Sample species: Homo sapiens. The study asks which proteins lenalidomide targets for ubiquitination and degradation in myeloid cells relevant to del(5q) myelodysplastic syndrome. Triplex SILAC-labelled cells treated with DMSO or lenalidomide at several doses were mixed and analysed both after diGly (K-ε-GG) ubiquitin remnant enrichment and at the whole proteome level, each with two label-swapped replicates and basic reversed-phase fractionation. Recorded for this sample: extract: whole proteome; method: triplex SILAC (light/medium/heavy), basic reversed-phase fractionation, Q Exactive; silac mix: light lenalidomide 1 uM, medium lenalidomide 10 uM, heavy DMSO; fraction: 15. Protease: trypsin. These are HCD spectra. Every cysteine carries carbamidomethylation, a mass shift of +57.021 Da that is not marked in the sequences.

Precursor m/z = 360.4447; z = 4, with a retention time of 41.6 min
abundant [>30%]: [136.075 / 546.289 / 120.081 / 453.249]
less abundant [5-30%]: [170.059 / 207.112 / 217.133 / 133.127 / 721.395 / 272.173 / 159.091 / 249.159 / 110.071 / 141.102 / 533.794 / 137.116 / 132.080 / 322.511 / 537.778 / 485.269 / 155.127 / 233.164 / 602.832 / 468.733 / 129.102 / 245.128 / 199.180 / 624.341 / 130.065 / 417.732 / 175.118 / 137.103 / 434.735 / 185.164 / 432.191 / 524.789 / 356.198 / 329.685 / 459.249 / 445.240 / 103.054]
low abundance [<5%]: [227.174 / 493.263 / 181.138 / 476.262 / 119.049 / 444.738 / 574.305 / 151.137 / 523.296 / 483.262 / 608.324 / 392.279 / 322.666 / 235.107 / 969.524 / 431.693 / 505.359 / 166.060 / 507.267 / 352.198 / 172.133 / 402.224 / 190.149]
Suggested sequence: AYLWADKYRPR
Confidence: 99%
Close rivals: none found
Elemental formula: C68H99N19O16
Error: -1.4 ppm
Matched intensity: 41%
Backbone bonds with an ion: 6 of 10
From protein: Splicing factor Cactin (CACTIN, Q8WUQ7)
Position in protein: 631-641
Precursor neutral mass: 1437.750 Da
Order taken from the database: A1-Y2, D6-R9
Fragment ions:
y1 175.12
y2 272.17
y6++ 417.73
y7++ 453.25
y8++ 546.29
y9++ 602.83
y9+++ 402.22
b2 235.11
y4-NH3 574.31
y7-NH3++ 444.74
y8-NH3++ 537.78
a2 207.11
imm. Y 136.08
imm. W 159.09